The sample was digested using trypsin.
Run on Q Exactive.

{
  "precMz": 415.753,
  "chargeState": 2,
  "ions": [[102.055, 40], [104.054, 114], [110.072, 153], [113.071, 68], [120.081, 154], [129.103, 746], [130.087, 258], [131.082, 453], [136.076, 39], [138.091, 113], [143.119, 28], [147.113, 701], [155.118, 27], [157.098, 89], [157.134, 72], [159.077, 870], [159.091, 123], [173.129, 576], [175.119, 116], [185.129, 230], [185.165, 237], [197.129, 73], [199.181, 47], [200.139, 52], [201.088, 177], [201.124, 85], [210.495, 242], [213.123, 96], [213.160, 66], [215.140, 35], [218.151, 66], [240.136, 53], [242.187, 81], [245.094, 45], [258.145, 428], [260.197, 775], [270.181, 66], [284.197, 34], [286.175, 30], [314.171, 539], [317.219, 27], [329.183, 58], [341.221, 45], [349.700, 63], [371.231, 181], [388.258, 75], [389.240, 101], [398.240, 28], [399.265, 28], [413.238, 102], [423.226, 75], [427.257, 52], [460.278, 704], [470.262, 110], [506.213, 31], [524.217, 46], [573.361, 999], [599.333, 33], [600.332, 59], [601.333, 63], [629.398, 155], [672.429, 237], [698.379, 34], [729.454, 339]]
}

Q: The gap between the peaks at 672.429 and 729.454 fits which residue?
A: That is a gap of 57.025, so it matches glycine (G) (residue mass 57.021).

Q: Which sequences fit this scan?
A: TGVIAEIK, near certain

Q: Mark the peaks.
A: 147.11: y1; 260.20: y2; 389.24: y3; 460.28: y4; 573.36: y5; 672.43: y6; 729.45: y7; 159.08: b2; 258.15: b3; 371.23: b4; 129.10: y1-H2O; 130.09: y1-NH3; 242.19: y2-H2O; 240.14: b3-H2O; 131.08: a2; 157.10: internal-GV; 157.13: internal-IA-CO; 185.13: internal-IA; 185.17: internal-VI-CO; 201.09: internal-AE; 213.16: internal-VI; 270.18: internal-GVI; 284.20: internal-VIA; 314.17: internal-IAE; 341.22: internal-GVIA; 413.24: internal-VIAE; 427.26: internal-IAEI; 102.06: imm(E)